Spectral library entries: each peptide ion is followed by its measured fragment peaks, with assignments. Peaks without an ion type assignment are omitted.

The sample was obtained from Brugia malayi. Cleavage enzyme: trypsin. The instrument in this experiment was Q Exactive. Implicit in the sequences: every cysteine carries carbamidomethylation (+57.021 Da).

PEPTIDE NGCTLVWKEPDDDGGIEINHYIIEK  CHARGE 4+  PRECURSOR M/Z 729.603
	(1158.604 | 10) (y(9))
	(1043.500 | 11) (y(18)²⁺ 13C)
	(1042.998 | 8) (y(18)²⁺)
	(1029.561 | 8) (y(8))
	(969.957 | 8) (y(17)-H2O²⁺)
	(914.427 | 24) (y(16)²⁺)
	(862.434 | 39) (y(22)³⁺ 13C)
	(862.096 | 16) (y(22)³⁺)
	(828.414 | 19) (y(21)³⁺)
	(808.393 | 9) (y(14)²⁺)
	(790.718 | 30) (y(20)³⁺)
	(758.030 | 17) (y(19)³⁺ 13C)
	(757.692 | 10) (y(19)³⁺)
	(751.383 | 8) (y(13)²⁺ 13C)
	(750.883 | 7) (y(13)²⁺)
	(725.849 | 18) (prec-NH3⁴⁺ 13C2)
	(725.594 | 19) (prec-NH3⁴⁺ 13C)
	(725.349 | 11) (prec-NH3⁴⁺)
	(725.096 | 11) (prec-H2O⁴⁺)
	(665.381 | 8) (y(5))
	(610.293 | 19) (y(16)³⁺ 13C)
	(609.962 | 12) (y(16)³⁺)
	(543.290 | 8) (VWKE internal)
	(528.221 | 8) (b(5)-H2O)
	(502.321 | 10) (y(4))
	(444.221 | 20) (WKE internal)
	(443.139 | 13) (PDDD internal)
	(415.170 | 12) (NHY internal)
	(401.725 | 9) (y(6)²⁺)
	(389.237 | 15) (y(3))
	(332.101 | 36) (b(3))
	(328.112 | 11) (PDD internal)
	(315.074 | 10) (b(3)-NH3)
	(276.154 | 24) (y(2))
	(258.144 | 34) (y(2)-H2O)
	(172.071 | 41) (b(2))
	(159.091 | 53) (Imm-W)
	(155.044 | 12) (b(2)-NH3)
	(147.112 | 41) (y(1))
	(144.076 | 24) (a(2))
	(136.075 | 23) (Imm-Y)
	(133.042 | 36) (Imm-C(cam))
	(130.086 | 23) (y(1)-NH3)
	(130.065 | 9) (y(2)-NH3²⁺)
	(129.102 | 100) (y(1)-H2O)
	(110.071 | 63) (Imm-H)
	(102.055 | 15) (Imm-E)
Posterior probability: 0.99

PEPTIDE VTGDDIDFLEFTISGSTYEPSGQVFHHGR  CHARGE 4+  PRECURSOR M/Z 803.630
	(1335.604 | 5) (b(12)-H2O)
	(1250.602 | 7) (y(11))
	(1121.558 | 28) (y(10))
	(1105.504 | 9) (b(10))
	(976.464 | 5) (b(9))
	(929.941 | 8) (y(17)²⁺)
	(873.401 | 29) (y(16)²⁺)
	(863.373 | 4) (b(8))
	(829.885 | 17) (y(15)²⁺)
	(707.836 | 6) (y(12)²⁺ 13C)
	(707.331 | 5) (y(12)²⁺)
	(653.326 | 7) (y(5))
	(616.797 | 5) (y(11)-H2O²⁺)
	(561.282 | 14) (y(10)²⁺)
	(506.259 | 8) (y(4))
	(389.129 | 6) (TGDD internal)
	(376.185 | 5) (IDF internal)
	(370.171 | 5) (PSGQ internal)
	(369.199 | 11) (y(3))
	(288.082 | 5) (GDD internal)
	(274.103 | 5) (TGD internal)
	(265.117 | 5) (TY internal)
	(263.102 | 7) (DF internal)
	(249.123 | 6) (FT internal)
	(242.113 | 5) (PSG internal)
	(240.134 | 6) (b(3)-H2O)
	(237.123 | 7) (TY-CO internal)
	(235.107 | 7) (DF-CO internal)
	(232.140 | 15) (y(2))
	(231.112 | 9) (FT-H2O internal)
	(229.118 | 9) (DI internal)
	(215.139 | 10) (TI internal)
	(201.123 | 23) (b(2))
	(197.128 | 6) (TI-H2O internal)
	(187.144 | 14) (TI-CO internal)
	(185.092 | 7) (PS internal)
	(183.113 | 7) (b(2)-H2O)
	(175.119 | 16) (y(1))
	(173.128 | 16) (a(2))
	(167.081 | 6) (PS-H2O internal)
	(159.076 | 9) (TG internal)
	(158.092 | 7) (y(1)-NH3)
	(157.097 | 7) (PS-CO internal)
	(145.061 | 7) (SG internal)
	(136.076 | 51) (Imm-Y)
	(120.081 | 100) (Imm-F)
	(112.087 | 6) (Imm-R-NH3)
	(110.071 | 63) (Imm-H)
	(102.055 | 15) (Imm-E)
	(101.071 | 16) (Imm-Q)
Posterior probability: 0.99

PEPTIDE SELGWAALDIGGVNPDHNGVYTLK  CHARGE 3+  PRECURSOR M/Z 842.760
	(1470.732 | 15) (y(14))
	(1257.618 | 12) (y(11))
	(1156.097 | 23) (y(22)²⁺ 13C)
	(1155.598 | 15) (y(22)²⁺)
	(1143.578 | 21) (y(10))
	(1099.554 | 59) (y(21)²⁺ 13C)
	(1099.053 | 40) (y(21)²⁺)
	(1071.043 | 31) (y(20)²⁺ 13C)
	(1070.543 | 22) (y(20)²⁺)
	(978.004 | 99) (y(19)²⁺ 13C)
	(977.503 | 72) (y(19)²⁺)
	(941.985 | 49) (y(18)²⁺)
	(931.499 | 11) (y(8))
	(906.466 | 24) (y(17)²⁺)
	(849.923 | 30) (y(16)²⁺)
	(794.439 | 6) (y(7))
	(792.411 | 11) (y(15)²⁺)
	(771.065 | 13) (y(22)³⁺ 13C)
	(770.732 | 6) (y(22)³⁺)
	(735.868 | 19) (y(14)²⁺)
	(680.394 | 6) (y(6))
	(644.302 | 13) (b(6))
	(629.314 | 7) (y(11)²⁺)
	(626.294 | 9) (b(6)-H2O)
	(620.277 | 7) (PDHNGV internal)
	(573.264 | 13) (b(5))
	(572.293 | 7) (y(10)²⁺)
	(555.254 | 9) (b(5)-H2O)
	(545.270 | 20) (a(5))
	(524.306 | 9) (y(4))
	(521.208 | 6) (PDHNG internal)
	(464.188 | 5) (NPDH internal)
	(428.230 | 5) (LGWA internal)
	(387.186 | 18) (b(4))
	(386.181 | 7) (GWAA internal)
	(371.191 | 12) (AALD internal)
	(369.176 | 9) (b(4)-H2O)
	(361.244 | 9) (y(3))
	(357.192 | 10) (LGW internal)
	(343.160 | 8) (DIGG internal)
	(330.165 | 19) (b(3))
	(315.144 | 16) (GWA internal)
	(312.154 | 8) (b(3)-H2O)
	(300.155 | 17) (ELG internal)
	(271.139 | 5) (GVN internal)
	(260.196 | 10) (y(2))
	(258.123 | 9) (WA internal)
	(252.108 | 6) (HN internal)
	(244.107 | 28) (GW internal)
	(230.129 | 6) (WA-CO internal)
	(229.118 | 12) (LD internal)
	(228.134 | 6) (IGG internal)
	(217.081 | 100) (b(2))
	(216.113 | 13) (GW-CO internal)
	(215.139 | 7) (TL internal)
	(214.118 | 9) (VN internal)
	(201.123 | 15) (LD-CO internal)
	(199.071 | 5) (b(2)-H2O)
	(189.087 | 62) (a(2))
	(187.144 | 6) (TL-CO internal)
	(185.128 | 12) (AL internal)
	(171.113 | 7) (LG internal)
	(159.091 | 67) (Imm-W)
	(157.133 | 16) (AL-CO internal)
	(147.113 | 17) (y(1))
	(143.081 | 17) (AA internal)
	(136.075 | 17) (Imm-Y)
	(130.086 | 12) (y(1)-NH3)
	(129.102 | 25) (y(1)-H2O)
	(115.087 | 11) (AA-CO internal)
	(110.071 | 20) (Imm-H)
	(102.055 | 10) (Imm-E)
Posterior probability: 0.99

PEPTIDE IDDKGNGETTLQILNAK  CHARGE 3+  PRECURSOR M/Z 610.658
	(1031.461 | 17) (b(10))
	(1014.440 | 20) (b(10)-NH3)
	(1013.446 | 14) (b(10)-H2O)
	(1001.589 | 12) (y(9))
	(930.409 | 6) (b(9))
	(913.390 | 6) (b(9)-NH3)
	(912.402 | 6) (b(9)-H2O)
	(900.547 | 20) (y(8))
	(858.937 | 7) (y(16)²⁺)
	(829.368 | 16) (b(8))
	(799.499 | 27) (y(7))
	(782.471 | 7) (y(7)-NH3)
	(686.416 | 94) (y(6))
	(669.390 | 30) (y(6)-NH3)
	(643.298 | 9) (b(6))
	(636.804 | 6) (b(12)²⁺)
	(604.651 | 13) (prec-H2O³⁺)
	(558.359 | 61) (y(5))
	(529.261 | 7) (b(5))
	(507.227 | 32) (b(10)-H2O²⁺)
	(501.301 | 7) (y(9)²⁺)
	(445.275 | 71) (y(4))
	(428.249 | 11) (y(4)-NH3)
	(415.185 | 8) (b(8)²⁺)
	(400.253 | 9) (y(7)²⁺)
	(355.233 | 8) (LQI internal)
	(343.196 | 8) (TLQ internal)
	(341.217 | 13) (ILN internal)
	(332.191 | 57) (y(3))
	(315.165 | 29) (y(3)-NH3)
	(299.169 | 8) (LNA internal)
	(244.128 | 8) (DK internal)
	(242.149 | 34) (LQ internal)
	(231.097 | 7) (ET internal)
	(229.117 | 26) (b(2))
	(228.133 | 33) (LN internal)
	(227.174 | 13) (IL internal)
	(218.149 | 39) (y(2))
	(215.138 | 18) (TL internal)
	(214.154 | 22) (LQ-CO internal)
	(203.102 | 10) (TT internal)
	(201.123 | 42) (a(2))
	(200.139 | 10) (y(2)-H2O)
	(199.179 | 21) (IL-CO internal)
	(197.128 | 22) (TL-H2O internal)
	(187.143 | 31) (TL-CO internal)
	(187.071 | 6) (GE internal)
	(186.087 | 8) (NA internal)
	(185.091 | 14) (TT-H2O internal)
	(175.107 | 7) (TT-CO internal)
	(158.092 | 15) (NA-CO internal)
	(147.112 | 41) (y(1))
	(130.086 | 26) (y(1)-NH3)
	(129.102 | 100) (y(1)-H2O)
	(102.055 | 22) (Imm-E)
	(101.071 | 33) (Imm-Q)
Posterior probability: 0.99

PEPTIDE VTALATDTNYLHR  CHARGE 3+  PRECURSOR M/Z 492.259
	(1090.522 | 9) (y(9))
	(1072.512 | 2) (y(9)-H2O)
	(1019.484 | 10) (y(8))
	(918.440 | 9) (y(7))
	(803.414 | 8) (y(6))
	(702.365 | 5) (y(5))
	(688.350 | 8) (y(12)²⁺)
	(637.825 | 13) (y(11)²⁺)
	(602.305 | 8) (y(10)²⁺)
	(588.323 | 5) (y(4))
	(545.765 | 13) (y(9)²⁺)
	(536.761 | 3) (y(9)-H2O²⁺)
	(510.247 | 8) (y(8)²⁺)
	(459.724 | 2) (y(7)²⁺)
	(425.260 | 8) (y(3))
	(402.210 | 2) (y(6)²⁺)
	(312.176 | 9) (y(2))
	(295.150 | 3) (y(2)-NH3)
	(286.175 | 4) (TAL internal)
	(272.160 | 2) (b(3))
	(256.165 | 2) (ALA internal)
	(254.148 | 8) (b(3)-H2O)
	(217.081 | 9) (TD internal)
	(216.097 | 3) (TN internal)
	(201.123 | 10) (b(2))
	(199.071 | 3) (TD-H2O internal)
	(189.086 | 2) (TD-CO internal)
	(185.128 | 15) (AL internal)
	(183.112 | 13) (b(2)-H2O)
	(175.118 | 18) (y(1))
	(173.128 | 16) (a(2))
	(173.091 | 11) (TA internal)
	(158.092 | 3) (y(1)-NH3)
	(157.133 | 17) (AL-CO internal)
	(155.081 | 2) (TA-H2O internal)
	(145.097 | 11) (TA-CO internal)
	(136.075 | 100) (Imm-Y)
	(112.087 | 4) (Imm-R-NH3)
	(110.071 | 27) (Imm-H)
Posterior probability: 0.99

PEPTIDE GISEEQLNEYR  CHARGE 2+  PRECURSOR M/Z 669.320
	(1167.528 | 29) (y(9))
	(1080.493 | 9) (y(8))
	(951.451 | 28) (y(7))
	(933.438 | 5) (y(7)-H2O)
	(822.409 | 24) (y(6))
	(805.381 | 4) (y(6)-NH3)
	(757.374 | 4) (b(7))
	(694.352 | 20) (y(5))
	(677.324 | 4) (y(5)-NH3)
	(584.267 | 11) (y(9)²⁺)
	(581.266 | 29) (y(4))
	(498.222 | 4) (b(5)-H2O)
	(467.224 | 12) (y(3))
	(449.214 | 5) (y(3)-H2O)
	(369.177 | 4) (b(4)-H2O)
	(357.177 | 5) (LNE internal)
	(346.124 | 5) (SEE internal)
	(338.182 | 37) (y(2))
	(321.155 | 9) (y(2)-NH3)
	(259.092 | 5) (EE internal)
	(258.145 | 8) (b(3))
	(258.108 | 9) (EQ internal)
	(244.092 | 7) (NE internal)
	(242.149 | 4) (QL internal)
	(241.082 | 5) (EE-H2O internal)
	(240.134 | 8) (b(3)-H2O)
	(240.098 | 8) (EQ-H2O internal)
	(228.134 | 6) (LN internal)
	(217.082 | 30) (SE internal)
	(214.155 | 4) (QL-CO internal)
	(199.071 | 7) (SE-H2O internal)
	(189.087 | 21) (SE-CO internal)
	(175.119 | 33) (y(1))
	(171.113 | 32) (b(2))
	(158.092 | 12) (y(1)-NH3)
	(143.118 | 100) (a(2))
	(136.076 | 16) (Imm-Y)
	(112.087 | 9) (Imm-R-NH3)
	(102.055 | 16) (Imm-E)
	(101.071 | 6) (Imm-Q)
Posterior probability: 0.99